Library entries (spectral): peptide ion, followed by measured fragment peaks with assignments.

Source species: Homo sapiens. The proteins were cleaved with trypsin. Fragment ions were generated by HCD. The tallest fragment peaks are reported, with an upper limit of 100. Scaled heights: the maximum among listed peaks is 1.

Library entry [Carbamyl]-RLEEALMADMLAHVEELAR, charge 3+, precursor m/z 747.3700
120.081=0.62 129.103=0.15 130.087=0.09 136.076=0.34 143.118=0.07
147.113=0.15 157.134=0.17[int. AL-CO] 159.092=0.23 171.113=0.08 173.129=0.15
175.119=0.34[y1] 185.129=0.13[int. AL] 185.165=0.09 187.145=0.07 197.129=0.07
199.180=0.08 201.124=0.14 209.104=0.15[int. AH] 209.141=0.09[int. HV-CO] 211.144=0.07
215.139=0.11[int. LE-CO] 217.136=0.07[int. LM-CO] 227.176=0.07 228.135=0.09 235.107=0.09
237.135=0.09[int. HV] 242.150=0.08 243.133=0.08[int. LE] 245.131=0.06[int. LM] 246.156=0.06[y2]
263.103=0.13 276.134=0.07 308.172=0.07[int. AHV] 318.113=0.19[int. MAD] 359.242=0.14[y3]
427.231=0.64[y7++] 431.196=0.07[int. LMAD] 443.728=0.14[b7++] 462.749=0.20[y8++] 479.248=0.07[b8++]
488.283=0.20[y4] 501.312=0.08 519.292=0.12[y9++] 536.763=0.07[b9++] 574.295=0.08
584.810=0.25[y10++] 602.289=0.07[b10++] 617.326=0.66[y5] 625.298=0.07[b5-NH3] 636.412=0.20
637.406=0.07 642.322=0.29[b5] 679.336=0.07 716.393=0.96[y6] 730.364=0.07
733.046=0.16 738.383=0.15[b6-NH3] 741.380=0.09[parent-H2O+++] 741.705=0.52[parent-NH3+++] 754.362=0.07[b13-NH3++]
755.408=0.64[b6] 759.351=0.10 762.871=0.10[b13++] 763.368=0.12[b13++ 13C] 802.484=0.12
804.494=0.08 824.443=0.09 853.454=1.00[y7] 869.422=0.07[b7-NH3] 877.424=0.08
882.979=0.06 886.441=0.15[b7] 907.463=0.08[y8-NH3] 924.491=0.90[y8] 933.921=0.07
935.435=0.06 941.454=0.09[b16++] 953.489=0.07 957.484=0.06[b8] 958.498=0.07
1014.637=0.07 1029.506=0.12 1030.496=0.09 1037.577=0.29[y9] 1055.483=0.37[b9-NH3]
1072.510=0.83[b9] 1105.551=0.07 1160.549=0.08 1168.601=0.10[y10] 1179.644=0.09
1186.521=0.14[b10-NH3] 1203.549=0.34[b10] 1223.625=0.07 1283.659=0.13[y11] 1299.617=0.08[b11-NH3]
1316.640=0.09[b11] 1354.676=0.10[y12] 1359.682=0.06[a12] 1370.646=0.17[b12-NH3] 1387.670=0.32[b12]
Confidence: 90%

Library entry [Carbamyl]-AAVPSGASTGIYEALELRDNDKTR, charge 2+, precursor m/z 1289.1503
123.125=0.01 146.335=0.02 150.381=0.01 157.795=0.01 158.092=0.03[a2]
175.119=0.14[y1] 185.336=0.01 186.087=0.22[b2] 191.434=0.01 201.348=0.01
222.076=0.01 223.722=0.01 224.102=0.02 257.160=0.05[a3] 271.854=0.01
276.167=0.04[y2] 283.780=0.01 285.155=0.10[b3] 288.070=0.01 313.150=0.06[int. PSGA]
328.222=0.01 382.172=0.01 387.235=0.02[y3-NH3] 400.183=0.02[int. PSGAS] 404.261=0.49[y3]
422.384=0.01 423.652=0.01 443.625=0.01 468.037=0.02 474.752=0.01
483.218=0.04 492.958=0.01 509.275=0.04 513.512=0.02 519.289=0.04[y4]
558.253=0.03 607.034=0.01 616.305=0.02[y5-NH3] 633.330=0.27[y5] 643.342=0.04
656.843=0.02 665.857=0.13 671.337=0.03 696.934=0.01 713.321=0.03
731.337=0.03[y6-NH3] 741.618=0.01 748.358=0.05[y6] 761.819=0.01 811.909=0.03[y13++]
831.487=0.01 887.435=0.02[y7-NH3] 896.967=0.03[y15++] 897.466=0.05[y15++ 13C] 932.346=0.01
947.996=0.02 963.444=0.03 963.644=0.01 996.492=0.01 999.534=0.02[y8-H2O]
1000.523=0.03[y8-NH3] 1017.541=0.06[y8] 1027.026=0.02 1034.485=0.03 1046.313=0.02
1055.035=0.02[y19++] 1124.635=0.01 1129.555=0.06[y9-NH3] 1138.558=0.11[y21-NH3++] 1147.073=0.20[y21++]
1197.120=0.03 1221.629=0.01 1232.636=0.04 1242.667=0.02 1245.637=0.03
1250.136=0.04 1258.638=0.10 1259.134=0.18 1267.143=0.02 1267.643=1.00
1271.630=0.06 1272.128=0.16 1273.638=0.02 1280.145=0.09[parent-H2O++] 1280.633=0.84[parent-NH3++]
1312.697=0.02[y11-H2O] 1313.693=0.04 1330.715=0.04[y11] 1342.250=0.01 1562.791=0.02
1605.804=0.03 1693.373=0.02 1775.896=0.03[y15-NH3] 1865.353=0.03 1889.916=0.02
1902.953=0.03 1927.945=0.03[b19-NH3] 1944.980=0.02[b19] 1945.980=0.03[b19 13C] 1963.988=0.03
Confidence: 99%

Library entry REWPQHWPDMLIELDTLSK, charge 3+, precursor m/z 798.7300
120.081=0.42 129.103=0.30[y1-H2O] 130.066=0.08 130.087=0.15[y1-NH3] 136.076=0.34
147.113=0.25[y1] 157.134=0.07 159.092=0.75[W immonium] 169.134=0.10 171.113=0.07
173.129=0.12[int. LS-CO] 175.120=0.19 183.150=0.07 185.129=0.08 185.165=0.08
187.145=0.11[int. TL-CO] 193.098=0.14 197.129=0.10[int. TL-H2O] 199.181=0.09 201.124=0.14[int. LS]
212.103=0.11 213.087=0.18[int. PD] 215.140=0.11[int. TL] 217.137=0.07 221.093=0.23
226.119=0.08[int. PQ] 228.135=0.07 233.166=0.09 234.145=0.22[y2] 242.150=0.10
243.133=0.11[int. IE] 244.093=0.12 261.160=0.08 269.125=0.07[b2-NH3] 286.151=0.08[b2]
292.130=0.29 315.131=0.15 324.147=0.08[int. HW] 343.199=0.08 344.127=0.17[int. PDM]
369.226=0.09 403.708=0.28 411.204=0.08 417.705=0.75[b6++] 439.198=0.09
448.279=0.16[y4] 457.213=0.16[int. PDML] 471.255=0.06 472.230=0.15[b3] 496.748=0.30
510.745=0.40[b7++] 559.272=0.08[b8++] 563.307=0.10[y5] 570.295=0.08[int. PDMLI] 609.290=0.07
616.785=0.26[b9++] 669.349=0.13[a5] 676.390=0.16[y6] 682.302=0.19[b10++] 687.864=0.10[y12++]
696.318=0.11 697.343=0.91[b5] 699.339=0.18[int. PDMLIE] 713.415=0.24 731.387=0.07
738.848=0.20[b11++] 763.403=0.07 767.353=0.12 772.399=0.07 777.443=0.17
781.408=0.08 790.430=0.10 795.381=0.08 805.432=0.29[y7] 806.414=0.30
812.428=0.07 834.402=1.00[b6] 839.443=0.07 859.911=0.13[b13++] 870.502=0.12
897.962=0.12 900.458=0.17 914.426=0.16 918.522=0.25[y8] 927.452=0.09
951.601=0.09 952.600=0.11 973.964=0.09[b15++] 974.472=0.12[b15++ 13C] 992.487=0.22[a7]
1013.547=0.10 1015.493=0.08[b16-H2O++] 1020.483=0.37[b7] 1031.606=0.12[y9] 1043.471=0.23
1156.559=0.14 1162.646=0.13[y10] 1277.669=0.10[y11] 1304.653=0.07 1374.720=0.58[y12]
Confidence: 90%